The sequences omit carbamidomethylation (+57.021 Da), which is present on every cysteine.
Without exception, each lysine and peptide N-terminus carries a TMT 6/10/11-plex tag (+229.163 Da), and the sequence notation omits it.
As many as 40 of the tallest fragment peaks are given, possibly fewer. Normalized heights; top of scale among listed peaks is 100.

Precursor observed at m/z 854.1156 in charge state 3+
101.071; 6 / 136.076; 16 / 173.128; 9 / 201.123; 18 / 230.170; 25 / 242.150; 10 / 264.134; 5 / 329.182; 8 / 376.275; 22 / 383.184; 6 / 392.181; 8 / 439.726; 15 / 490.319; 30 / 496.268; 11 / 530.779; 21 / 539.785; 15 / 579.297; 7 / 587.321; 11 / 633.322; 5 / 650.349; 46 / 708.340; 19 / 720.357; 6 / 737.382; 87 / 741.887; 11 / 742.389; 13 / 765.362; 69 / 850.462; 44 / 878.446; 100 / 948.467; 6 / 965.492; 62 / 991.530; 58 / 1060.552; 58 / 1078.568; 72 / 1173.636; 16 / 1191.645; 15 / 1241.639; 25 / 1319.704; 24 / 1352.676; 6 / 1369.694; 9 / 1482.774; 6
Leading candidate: DSFEGLLSLQYLDLSCNK
ID confidence: 99%
Runners-up: none
Molecular formula: C108[13C]8H184N24[15N]2O36S | Intensity explained: 89% | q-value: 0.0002 | Precursor neutral mass: 2559.325 Da | Residues the ladder does not order: D1-F3
Identified fragments:
  101.071 imm(Q)
  136.076 imm(Y)
  173.128 int. LS-28
  201.123 int. LS
  230.170 whole tag
  242.150 int. LQ
  329.182 int. SLQ
  376.275 y1
  392.181 int. YLD
  490.319 y2
  579.297 b3
  633.322 y3-17
  650.349 y3
  708.340 b4
  720.357 y4-17
  737.382 y4
  765.362 b5
  850.462 y5
  878.446 b6
  948.467 y6-17
  965.492 y6
  991.530 b7
  1060.552 b8-18
  1078.568 b8
  1173.636 b9-18
  1191.645 b9
  1241.639 y8
  1319.704 b10
  1352.676 y9-17
  1369.694 y9
  1482.774 b11

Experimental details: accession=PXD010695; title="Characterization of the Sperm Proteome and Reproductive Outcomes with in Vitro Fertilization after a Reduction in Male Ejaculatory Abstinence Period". Sample source (organism): Homo sapiens. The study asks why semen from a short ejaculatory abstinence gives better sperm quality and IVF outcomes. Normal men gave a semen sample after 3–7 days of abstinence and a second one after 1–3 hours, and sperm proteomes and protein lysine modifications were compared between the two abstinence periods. Sample details: material: sperm from semen; clinical group: normal. Proteins were digested with trypsin. Data were collected with HCD fragmentation on Orbitrap Fusion.